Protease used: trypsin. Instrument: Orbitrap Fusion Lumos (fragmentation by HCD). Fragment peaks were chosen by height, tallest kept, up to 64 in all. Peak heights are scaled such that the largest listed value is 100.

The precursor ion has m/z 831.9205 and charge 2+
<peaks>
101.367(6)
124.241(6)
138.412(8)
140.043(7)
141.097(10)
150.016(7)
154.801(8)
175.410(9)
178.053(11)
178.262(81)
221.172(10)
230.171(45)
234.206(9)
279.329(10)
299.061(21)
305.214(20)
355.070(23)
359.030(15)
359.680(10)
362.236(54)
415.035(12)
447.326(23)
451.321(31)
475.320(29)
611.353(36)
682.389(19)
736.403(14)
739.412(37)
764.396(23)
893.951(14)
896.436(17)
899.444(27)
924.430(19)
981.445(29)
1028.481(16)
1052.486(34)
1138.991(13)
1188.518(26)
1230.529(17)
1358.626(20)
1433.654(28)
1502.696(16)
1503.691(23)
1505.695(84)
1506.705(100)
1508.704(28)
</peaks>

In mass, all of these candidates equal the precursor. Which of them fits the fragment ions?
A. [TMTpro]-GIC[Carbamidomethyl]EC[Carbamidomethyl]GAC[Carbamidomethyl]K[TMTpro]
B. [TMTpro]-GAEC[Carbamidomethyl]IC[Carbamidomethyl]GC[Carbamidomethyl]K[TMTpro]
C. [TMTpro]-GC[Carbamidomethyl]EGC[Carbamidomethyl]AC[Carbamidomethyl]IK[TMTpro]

Candidate A. Matched b and y ions: 13 for A, 4 for B and 2 for C.

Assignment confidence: 0.99
Peak annotations: 305.214 = tag ion; 362.236 = b1; 447.326 = a2; 451.321 = y1; 475.320 = b2; 611.353 = y2; 682.389 = y3; 736.403 = a4; 739.412 = y4; 764.396 = b4; 896.436 = a5; 899.444 = y5; 924.430 = b5; 981.445 = b6; 1028.481 = y6; 1052.486 = b7; 1188.518 = y7